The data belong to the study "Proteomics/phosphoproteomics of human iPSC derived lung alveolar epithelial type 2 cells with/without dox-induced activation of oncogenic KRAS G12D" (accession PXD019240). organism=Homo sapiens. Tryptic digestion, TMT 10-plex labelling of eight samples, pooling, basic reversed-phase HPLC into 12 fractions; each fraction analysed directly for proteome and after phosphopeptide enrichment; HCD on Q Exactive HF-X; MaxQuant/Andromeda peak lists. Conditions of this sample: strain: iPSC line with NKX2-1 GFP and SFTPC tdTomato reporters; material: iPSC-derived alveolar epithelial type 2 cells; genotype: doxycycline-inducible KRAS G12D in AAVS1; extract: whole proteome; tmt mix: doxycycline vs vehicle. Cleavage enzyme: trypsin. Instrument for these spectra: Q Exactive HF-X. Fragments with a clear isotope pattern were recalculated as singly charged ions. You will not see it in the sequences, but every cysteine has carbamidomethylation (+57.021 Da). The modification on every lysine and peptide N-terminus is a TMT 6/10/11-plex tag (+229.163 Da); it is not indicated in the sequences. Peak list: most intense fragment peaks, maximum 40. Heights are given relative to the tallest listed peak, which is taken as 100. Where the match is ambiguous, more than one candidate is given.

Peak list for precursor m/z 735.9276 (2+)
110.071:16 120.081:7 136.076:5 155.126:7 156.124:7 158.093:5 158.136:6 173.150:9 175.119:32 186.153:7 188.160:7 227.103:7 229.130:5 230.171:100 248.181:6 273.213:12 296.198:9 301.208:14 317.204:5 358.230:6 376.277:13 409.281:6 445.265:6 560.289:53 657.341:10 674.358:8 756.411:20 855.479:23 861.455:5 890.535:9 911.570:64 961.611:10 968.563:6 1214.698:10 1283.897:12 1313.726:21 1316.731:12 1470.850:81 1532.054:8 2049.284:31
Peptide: AGSDPVVIVSAAR
Posterior probability: 99%
Modifications: only the fixed ones
Molecular formula: C61[13C]4H112N17[15N]O20
Monoisotopic mass: 1469.8405 Da
Error: +0.1 ppm
Cleavages seen: 9 of 12
Protein's organism: Homo sapiens
Order taken from the database: V9-A12
Ion assignments:
| m/z | ion |
|---|---|
| 158.093 | y1-NH3 |
| 175.119 | y1 |
| 229.130 | y2-NH3 |
| 230.171 | cleaved tag |
| 273.213 | a1 |
| 296.198 | int. PVV |
| 301.208 | b1 |
| 358.230 | b2 |
| 409.281 | int. PVVI |
| 445.265 | b3 |
| 560.289 | b4 |
| 657.341 | b5 |
| 756.411 | b6 |
| 855.479 | b7 |
| 911.570 | y9 |
| 968.563 | b8 |
| 1470.850 | p |